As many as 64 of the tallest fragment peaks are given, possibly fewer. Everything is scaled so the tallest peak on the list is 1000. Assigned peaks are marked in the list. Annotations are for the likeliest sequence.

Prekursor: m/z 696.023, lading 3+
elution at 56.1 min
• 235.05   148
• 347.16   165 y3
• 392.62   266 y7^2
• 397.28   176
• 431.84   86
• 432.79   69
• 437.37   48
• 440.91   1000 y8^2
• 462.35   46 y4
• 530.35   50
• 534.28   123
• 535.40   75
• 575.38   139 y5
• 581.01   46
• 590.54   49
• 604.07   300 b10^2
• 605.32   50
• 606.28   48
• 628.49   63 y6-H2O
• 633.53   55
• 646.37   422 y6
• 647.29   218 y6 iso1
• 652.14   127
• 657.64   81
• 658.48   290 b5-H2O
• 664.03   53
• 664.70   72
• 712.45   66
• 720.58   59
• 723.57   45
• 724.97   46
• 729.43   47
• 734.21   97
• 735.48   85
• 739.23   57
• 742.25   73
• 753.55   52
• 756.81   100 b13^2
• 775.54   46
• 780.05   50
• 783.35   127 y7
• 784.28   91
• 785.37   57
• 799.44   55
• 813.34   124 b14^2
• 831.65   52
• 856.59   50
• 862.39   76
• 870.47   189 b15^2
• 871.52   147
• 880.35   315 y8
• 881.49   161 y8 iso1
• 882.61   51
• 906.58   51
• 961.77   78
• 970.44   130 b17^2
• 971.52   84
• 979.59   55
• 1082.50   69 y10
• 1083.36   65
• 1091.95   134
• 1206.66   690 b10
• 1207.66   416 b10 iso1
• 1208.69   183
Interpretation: DKIRYQSLSDPHALDAEK (99%)
Calculated mass: 2085.0491 Da
Explained intensity: 61%
Bonds covered: 8 of 17
Protein: Heat shock protein 90 homolog (swo1, P41887)
Organism: Schizosaccharomyces pombe

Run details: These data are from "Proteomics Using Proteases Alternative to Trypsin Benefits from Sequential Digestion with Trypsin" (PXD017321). Organism(s): Schizosaccharomyces pombe OY26. Cells lysed in RIPA with protease inhibitors, short in-gel run on 4-12% Bis-Tris gel, reduction/alkylation, in-gel digestion (AspN or GluC, 16 h), C18 StageTip desalting; nanoLC C18 110 min gradient, Orbitrap Elite, top-20 CID in ion trap. Experimental condition: strain: oy26; material: whole cell lysate; extract: in-gel digest with AspN. Protein cleavage by Asp-N. Fragmentation was carried out by CID, with LTQ Orbitrap Elite as the instrument. The fragment scans are low resolution (about ±0.5 m/z).